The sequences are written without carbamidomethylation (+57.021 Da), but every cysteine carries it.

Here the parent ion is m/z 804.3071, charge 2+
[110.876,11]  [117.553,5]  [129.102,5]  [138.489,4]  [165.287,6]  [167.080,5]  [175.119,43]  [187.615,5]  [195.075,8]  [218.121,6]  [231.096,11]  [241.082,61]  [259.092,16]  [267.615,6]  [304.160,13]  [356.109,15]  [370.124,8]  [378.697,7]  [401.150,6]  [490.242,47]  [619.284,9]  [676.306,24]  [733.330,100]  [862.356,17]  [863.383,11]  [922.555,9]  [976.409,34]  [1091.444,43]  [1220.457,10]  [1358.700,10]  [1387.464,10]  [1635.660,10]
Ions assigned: 175.119 y1 | 304.160 y2 | 490.242 y3 | 619.284 y4 | 676.306 y5 | 733.330 y6 | 862.356 y7 | 976.409 y8 | 1091.444 y9 | 259.092 b2 | 241.082 b2-H2O | 370.124 b3-H2O | 231.096 a2
Sequence: EEEEDNEGGEWER
Posterior probability: 99%
Mods: none | Formula: C64H90N18O31 | Monoisotopic mass: 1606.6019 Da | Mass error: -1.4 ppm | Matched intensity: 74% | Bond coverage: 10 of 12 | Observed mass: 1606.600 Da

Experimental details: The sample comes from Homo sapiens. The experiment used HCD for fragmentation.